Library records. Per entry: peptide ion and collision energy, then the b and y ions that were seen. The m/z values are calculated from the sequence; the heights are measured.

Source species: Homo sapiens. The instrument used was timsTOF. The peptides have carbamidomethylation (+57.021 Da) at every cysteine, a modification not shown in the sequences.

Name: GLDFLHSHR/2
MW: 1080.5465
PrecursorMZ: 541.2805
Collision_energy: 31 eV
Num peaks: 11
286.140 750 b_3
399.210 999 y_3
433.208 282 b_4
536.269 447 y_4
546.292 497 b_5
649.353 185 y_5
683.351 169 b_6
770.383 253 b_7
796.421 253 y_6
907.442 207 b_8
911.448 131 y_7

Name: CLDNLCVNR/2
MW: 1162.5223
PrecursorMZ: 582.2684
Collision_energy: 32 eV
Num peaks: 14
274.122 380 b_2
289.162 188 y_2
388.230 516 y_3
389.149 246 b_3
503.192 305 b_4
548.261 999 y_4
616.276 182 b_5
661.345 652 y_5
775.388 467 y_6
776.307 110 b_6
875.375 217 b_7
890.415 639 y_7
989.418 208 b_8
1003.499 195 y_8

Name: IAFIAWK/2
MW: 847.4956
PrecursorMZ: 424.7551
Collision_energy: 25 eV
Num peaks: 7
332.197 999 b_3
333.192 983 y_2
404.229 391 y_3
516.318 190 b_5
517.313 451 y_4
664.382 532 y_5
735.419 451 y_6

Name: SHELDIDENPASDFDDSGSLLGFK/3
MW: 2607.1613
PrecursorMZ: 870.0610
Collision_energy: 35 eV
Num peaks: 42
294.181 512 y_2
351.203 614 y_3
464.287 147 y_4
467.225 360 b_4
470.206 233 b_8²⁺
527.228 664 b_9²⁺
575.754 715 b_10²⁺
577.371 299 y_5
582.252 304 b_5
593.293 634 y_11²⁺
611.273 314 b_11²⁺
650.806 720 y_12²⁺
654.789 507 b_12²⁺
664.403 487 y_6
694.322 330 y_13²⁺
695.336 700 b_6
712.302 533 b_13²⁺
721.424 416 y_7
778.367 325 y_15²⁺
785.836 411 b_14²⁺
808.456 188 y_8
810.363 350 b_7
835.389 517 y_16²⁺
843.350 629 b_15²⁺
923.483 999 y_9
939.405 893 b_8
944.379 421 b_17²⁺
957.424 198 y_18²⁺
1013.966 167 y_19²⁺
1016.406 370 b_19²⁺
1038.510 538 y_10
1053.448 375 b_9
1072.948 446 b_20²⁺
1129.490 340 b_21²⁺
1158.001 396 b_22²⁺
1185.579 238 y_11
1221.538 401 b_11
1231.535 294 b_23²⁺
1300.606 527 y_12
1387.638 177 y_13
1423.597 188 b_13
1458.675 249 y_14

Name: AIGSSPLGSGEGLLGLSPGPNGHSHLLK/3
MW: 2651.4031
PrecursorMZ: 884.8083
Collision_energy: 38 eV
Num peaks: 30
329.182 420 b_4
416.214 366 b_5
513.267 329 b_6
578.815 932 y_11²⁺
597.372 512 y_5
622.331 664 y_12²⁺
626.351 360 b_7
683.372 481 b_8
707.383 999 y_14²⁺
734.431 493 y_6
770.404 292 b_9
827.426 323 b_10
913.500 695 y_18²⁺
956.468 481 b_11
985.526 341 y_20²⁺
1002.548 134 y_9
1013.490 353 b_12
1014.037 621 y_21²⁺
1059.569 195 y_10
1119.105 469 y_23²⁺
1156.622 366 y_11
1162.621 737 y_24²⁺
1197.114 420 b_26²⁺
1206.138 353 y_25²⁺
1234.648 432 y_26²⁺
1239.658 244 b_14
1243.654 244 y_12
1291.190 262 y_27²⁺
1296.679 372 b_15
1496.796 329 b_17

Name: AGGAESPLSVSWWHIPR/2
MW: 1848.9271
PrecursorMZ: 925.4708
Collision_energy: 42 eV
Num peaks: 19
272.172 828 y_2
385.256 603 y_3
473.199 522 b_6
522.315 558 y_4
570.252 675 b_7
683.336 729 b_8
708.394 999 y_5
770.368 468 b_9
869.436 234 b_10
956.468 450 b_11
981.505 828 y_7
1080.574 513 y_8
1167.606 414 y_9
1280.690 468 y_10
1328.627 333 b_13
1377.743 261 y_11
1464.775 495 y_12
1465.686 369 b_14
1593.817 576 y_13

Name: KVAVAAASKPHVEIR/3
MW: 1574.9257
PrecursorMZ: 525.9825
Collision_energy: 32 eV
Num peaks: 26
288.203 478 y_2
299.208 619 b_3
327.190 361 y_5²⁺
375.716 799 y_6²⁺
417.246 292 y_3
439.764 551 y_7²⁺
483.280 278 y_8²⁺
516.314 468 y_4
518.799 414 y_9²⁺
540.350 175 b_6
554.317 882 y_10²⁺
589.836 926 y_11²⁺
611.388 219 b_7
639.370 346 y_12²⁺
653.373 385 y_5
674.888 580 y_13²⁺
698.420 205 b_8
724.423 400 y_14²⁺
750.426 999 y_6
878.521 234 y_7
965.553 249 y_8
1036.590 599 y_9
1107.627 487 y_10
1178.664 273 y_11
1277.732 136 y_12
1288.737 219 b_13

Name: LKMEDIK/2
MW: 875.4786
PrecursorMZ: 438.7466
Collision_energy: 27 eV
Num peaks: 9
242.186 485 b_2
260.197 371 y_2
373.227 730 b_3
375.224 216 y_3
504.266 400 y_4
617.296 921 b_5
635.307 999 y_5
730.380 408 b_6
763.402 347 y_6

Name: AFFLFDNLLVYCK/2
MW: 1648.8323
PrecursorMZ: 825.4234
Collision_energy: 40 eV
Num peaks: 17
219.113 176 b_2
307.143 178 y_2
366.181 448 b_3
470.207 999 y_3
479.265 248 b_4
569.275 240 y_4
626.334 94 b_5
682.359 240 y_5
795.443 158 y_6
855.404 127 b_7
909.486 133 y_7
968.488 213 b_8
1024.513 356 y_8
1081.572 213 b_9
1171.582 207 y_9
1284.666 111 y_10
1431.734 135 y_11

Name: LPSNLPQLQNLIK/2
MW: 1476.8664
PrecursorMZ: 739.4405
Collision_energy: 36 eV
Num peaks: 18
260.197 321 y_2
298.176 196 b_3
373.281 254 y_3
412.219 548 b_4
487.324 204 y_4
525.303 164 b_5
615.382 183 y_5
622.356 146 b_6
728.466 180 y_6
750.414 220 b_7
856.525 215 y_7
863.499 138 b_8
953.578 999 y_8
991.557 148 b_9
1066.662 130 y_9
1105.600 249 b_10
1218.684 122 b_11
1267.737 82 y_11